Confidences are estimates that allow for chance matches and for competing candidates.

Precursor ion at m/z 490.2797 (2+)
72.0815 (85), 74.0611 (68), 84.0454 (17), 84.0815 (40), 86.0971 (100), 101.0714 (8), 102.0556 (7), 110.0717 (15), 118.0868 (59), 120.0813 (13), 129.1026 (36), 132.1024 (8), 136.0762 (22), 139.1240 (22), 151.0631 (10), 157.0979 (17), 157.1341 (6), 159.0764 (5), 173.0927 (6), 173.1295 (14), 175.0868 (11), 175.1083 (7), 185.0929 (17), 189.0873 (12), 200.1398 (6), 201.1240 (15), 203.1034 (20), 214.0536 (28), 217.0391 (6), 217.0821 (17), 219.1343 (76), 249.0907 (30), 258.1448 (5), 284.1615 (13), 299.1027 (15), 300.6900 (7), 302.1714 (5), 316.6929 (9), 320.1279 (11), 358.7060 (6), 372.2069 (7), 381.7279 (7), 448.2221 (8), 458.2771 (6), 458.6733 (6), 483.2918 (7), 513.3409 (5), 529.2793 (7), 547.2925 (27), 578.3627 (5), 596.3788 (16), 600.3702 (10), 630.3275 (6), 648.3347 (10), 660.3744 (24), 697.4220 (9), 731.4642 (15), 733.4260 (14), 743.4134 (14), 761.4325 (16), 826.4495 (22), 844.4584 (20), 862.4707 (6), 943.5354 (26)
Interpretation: TM[Oxidation]AKVITTV
How sure: 99%
Could also be: none in contention
Modifications: oxidation on M2; Elemental formula: C42H78N10O14S; Calculated mass: 978.5420 Da; Share of listed intensity explained: 63%; Bond coverage: 7 of 8; Protein's organism: Homo sapiens; Order not shown by the fragments: T1-M2
Identified fragments: 118.0868 y1, 219.1343 y2, 731.4642 y7, 249.0907 b2, 320.1279 b3, 448.2221 b4, 547.2925 b5, 660.3744 b6, 761.4325 b7, 862.4707 b8, 201.1240 y2-H2O, 302.1714 y3-H2O, 185.0929 b2-CH4SO, 483.2918 b5-CH4SO, 529.2793 b5-H2O, 596.3788 b6-CH4SO, 697.4220 b7-CH4SO, 743.4134 b7-H2O, 372.2069 b7-H2O^2+, 844.4584 b8-H2O, 74.0611 a1, 733.4260 a7, 458.2771 parent-CH4SO^2+, 175.1083 internal-TT-CO, 200.1398 internal-AK, 203.1034 internal-TT, 72.0815 immonium V, 84.0815 immonium K-NH3, 86.0971 immonium L/I

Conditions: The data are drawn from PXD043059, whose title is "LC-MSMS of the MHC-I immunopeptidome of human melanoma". Origin (species): Homo sapiens. The study maps the MHC class I immunopeptidome of human melanoma to identify tumor antigens for immunotherapy. HLA class I-bound peptides were immunopurified and sequenced by LC-MS/MS, and the peptides were identified against sample-specific databases built from RNA-sequencing. The deposited runs come from several melanoma samples (cell lines or tumor tissues), each injected once or twice, with no treatment groups. Sample conditions: extract: MHC class I immunoprecipitated peptides. Proteolytic digestion was not part of the sample preparation. The data come from orbitrap.